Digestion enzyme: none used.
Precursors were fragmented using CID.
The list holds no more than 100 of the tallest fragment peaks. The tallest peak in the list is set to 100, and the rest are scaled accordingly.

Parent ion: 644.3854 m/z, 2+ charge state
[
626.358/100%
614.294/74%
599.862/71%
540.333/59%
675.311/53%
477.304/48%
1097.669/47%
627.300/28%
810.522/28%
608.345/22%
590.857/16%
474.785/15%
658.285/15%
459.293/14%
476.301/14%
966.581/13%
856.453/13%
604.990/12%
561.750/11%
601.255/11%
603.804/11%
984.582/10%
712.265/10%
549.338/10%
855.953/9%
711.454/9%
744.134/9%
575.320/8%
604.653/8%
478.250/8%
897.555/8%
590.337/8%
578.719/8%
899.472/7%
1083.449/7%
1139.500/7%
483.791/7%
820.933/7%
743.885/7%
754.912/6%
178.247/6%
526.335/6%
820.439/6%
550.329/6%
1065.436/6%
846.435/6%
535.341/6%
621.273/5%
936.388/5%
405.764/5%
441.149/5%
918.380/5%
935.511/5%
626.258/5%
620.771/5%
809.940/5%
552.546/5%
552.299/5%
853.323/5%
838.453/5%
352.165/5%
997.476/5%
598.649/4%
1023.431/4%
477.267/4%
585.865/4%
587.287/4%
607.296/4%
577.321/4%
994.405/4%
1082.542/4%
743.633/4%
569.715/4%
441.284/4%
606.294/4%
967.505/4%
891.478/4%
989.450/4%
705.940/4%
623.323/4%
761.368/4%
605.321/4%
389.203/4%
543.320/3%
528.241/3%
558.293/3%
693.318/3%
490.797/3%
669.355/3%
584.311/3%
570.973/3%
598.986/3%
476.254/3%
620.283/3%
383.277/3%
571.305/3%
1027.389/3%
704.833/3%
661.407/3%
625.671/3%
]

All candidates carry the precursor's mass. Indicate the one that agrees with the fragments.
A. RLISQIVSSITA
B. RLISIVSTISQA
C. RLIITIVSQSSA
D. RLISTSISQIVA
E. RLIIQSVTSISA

Best fit: A
Looking at matched b and y ions, we get 11 for A, 2 for B, 2 for C, 3 for D and 7 for E.

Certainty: 99%
Fragment matches: b3 at 383.277, SSIT internal at 389.203, b7++ at 405.764, y5 at 478.250, b9-H2O++ at 483.791, b10-H2O++ at 540.333, b10++ at 549.338, y6 at 577.321, b11-H2O++ at 590.857, b11++ at 599.862, b6 at 711.454, b7 at 810.522, b8 at 897.555, b9-H2O at 966.581, b9 at 984.582, b10 at 1097.669